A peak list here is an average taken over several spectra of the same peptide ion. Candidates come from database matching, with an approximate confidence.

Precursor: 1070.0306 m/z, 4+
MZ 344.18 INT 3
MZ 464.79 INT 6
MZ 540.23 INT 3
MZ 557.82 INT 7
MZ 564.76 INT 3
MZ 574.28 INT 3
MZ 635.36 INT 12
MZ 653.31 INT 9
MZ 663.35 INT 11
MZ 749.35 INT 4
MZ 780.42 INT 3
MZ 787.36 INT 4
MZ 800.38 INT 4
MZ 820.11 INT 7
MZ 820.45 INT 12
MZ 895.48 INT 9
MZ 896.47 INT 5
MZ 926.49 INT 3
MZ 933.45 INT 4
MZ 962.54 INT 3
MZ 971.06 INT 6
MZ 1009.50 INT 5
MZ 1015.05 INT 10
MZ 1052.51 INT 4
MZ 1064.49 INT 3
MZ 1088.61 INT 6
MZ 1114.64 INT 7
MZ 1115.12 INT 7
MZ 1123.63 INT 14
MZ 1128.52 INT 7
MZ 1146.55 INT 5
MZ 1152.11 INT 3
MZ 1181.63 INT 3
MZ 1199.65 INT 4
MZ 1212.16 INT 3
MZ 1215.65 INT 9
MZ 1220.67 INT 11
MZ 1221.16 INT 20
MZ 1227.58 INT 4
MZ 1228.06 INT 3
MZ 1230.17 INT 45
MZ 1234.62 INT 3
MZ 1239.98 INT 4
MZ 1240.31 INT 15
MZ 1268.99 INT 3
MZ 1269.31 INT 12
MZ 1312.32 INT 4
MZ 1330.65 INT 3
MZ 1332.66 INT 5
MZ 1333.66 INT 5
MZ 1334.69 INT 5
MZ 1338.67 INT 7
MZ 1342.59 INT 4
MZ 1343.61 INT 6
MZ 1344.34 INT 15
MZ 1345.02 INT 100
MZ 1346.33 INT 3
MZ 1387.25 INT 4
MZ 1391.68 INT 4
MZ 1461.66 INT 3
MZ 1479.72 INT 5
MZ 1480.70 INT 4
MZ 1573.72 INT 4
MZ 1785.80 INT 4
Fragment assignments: 464.79 y7^2, 1114.64 y9 +AD, 557.82 y9^2, 971.06 y16^2, 1123.63 y19^2 +AFS, 820.11 y21^3 +PD, 1387.25 y24^2 +SN[+0.9840]L, 1240.31 y32^3, 1269.31 y33^3 +S, 1312.32 y34^3 +E, 962.54 y16-NH3^2, 1115.12 y19-NH3^2, 1220.67 y21-H2O^2, 1221.16 y21-NH3^2, 540.23 int PESPE, 653.31 int PESPEI, 820.45 y21^3 M+1
Candidate peptides:
- NMPESPEIFEQAMSN[+0.9840]LPDAFSPQLLFLDADRNTLIRR (60%)
- NMPESPEIFEQAMSNLPDAFSPQLLFLDADRN[+0.9840]TLIRR (10%)
- N[+0.9840]MPESPEIFEQAMSNLPDAFSPQLLFLDADRNTLIRR (10%)
- NMPESPEIFEQAMSNLPDAFSPQ[+0.9840]LLFLDADRNTLIRR (5%)
From protein: RNase adapter protein RapZ (rapZ, P0A894) | Position in protein: 59-95 | Organism: Escherichia coli

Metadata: Species sampled: Escherichia coli. The technique used to fragment the peptides was HCD.